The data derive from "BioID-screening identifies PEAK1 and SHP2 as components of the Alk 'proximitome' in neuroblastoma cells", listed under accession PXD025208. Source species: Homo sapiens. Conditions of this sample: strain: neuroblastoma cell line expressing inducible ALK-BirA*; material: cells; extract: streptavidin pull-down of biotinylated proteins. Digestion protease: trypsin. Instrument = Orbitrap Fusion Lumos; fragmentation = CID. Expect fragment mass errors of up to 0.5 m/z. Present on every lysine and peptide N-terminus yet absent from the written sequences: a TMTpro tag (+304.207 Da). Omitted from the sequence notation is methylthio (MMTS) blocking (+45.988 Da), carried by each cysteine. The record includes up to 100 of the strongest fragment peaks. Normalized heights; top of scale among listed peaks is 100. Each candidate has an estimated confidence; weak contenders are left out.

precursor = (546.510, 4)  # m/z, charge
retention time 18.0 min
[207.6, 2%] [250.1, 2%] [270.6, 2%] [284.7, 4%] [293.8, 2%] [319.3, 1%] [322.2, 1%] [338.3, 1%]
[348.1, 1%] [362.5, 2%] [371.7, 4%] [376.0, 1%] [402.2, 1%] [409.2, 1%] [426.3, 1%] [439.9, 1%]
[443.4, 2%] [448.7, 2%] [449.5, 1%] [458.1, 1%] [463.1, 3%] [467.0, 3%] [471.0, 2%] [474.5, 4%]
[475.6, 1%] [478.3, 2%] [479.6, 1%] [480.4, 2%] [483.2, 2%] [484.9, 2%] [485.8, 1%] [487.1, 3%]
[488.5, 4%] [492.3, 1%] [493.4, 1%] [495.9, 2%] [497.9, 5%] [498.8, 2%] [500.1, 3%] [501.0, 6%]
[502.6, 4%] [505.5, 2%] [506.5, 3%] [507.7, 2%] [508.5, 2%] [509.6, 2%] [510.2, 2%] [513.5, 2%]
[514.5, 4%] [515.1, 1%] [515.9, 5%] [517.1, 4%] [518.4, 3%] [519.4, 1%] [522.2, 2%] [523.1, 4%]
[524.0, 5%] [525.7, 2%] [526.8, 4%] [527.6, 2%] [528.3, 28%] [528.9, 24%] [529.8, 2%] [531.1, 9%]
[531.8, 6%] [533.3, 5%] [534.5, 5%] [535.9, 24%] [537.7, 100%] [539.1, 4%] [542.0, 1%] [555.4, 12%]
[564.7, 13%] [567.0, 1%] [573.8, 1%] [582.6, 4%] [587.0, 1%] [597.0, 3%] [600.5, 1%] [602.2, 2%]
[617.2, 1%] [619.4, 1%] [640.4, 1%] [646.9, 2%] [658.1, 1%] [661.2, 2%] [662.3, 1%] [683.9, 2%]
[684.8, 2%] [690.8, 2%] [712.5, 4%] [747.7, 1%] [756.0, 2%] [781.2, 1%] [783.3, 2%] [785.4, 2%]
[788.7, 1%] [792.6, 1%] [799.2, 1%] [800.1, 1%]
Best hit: HGSSSGSSSRYGQ[Deamidated]HGSGSR
Assignment confidence: toss-up
Also possible: HGSSSGSSSR[Deamidated]YGQHGSGSR (long shot)
The doubt is over which residue is modified.
Observed mass: 2182.011 Da
Fragment assignments (first sequence):
b13+++ 528.9
b9-H2O++ 531.1
y5 463.1
y11++ 597.0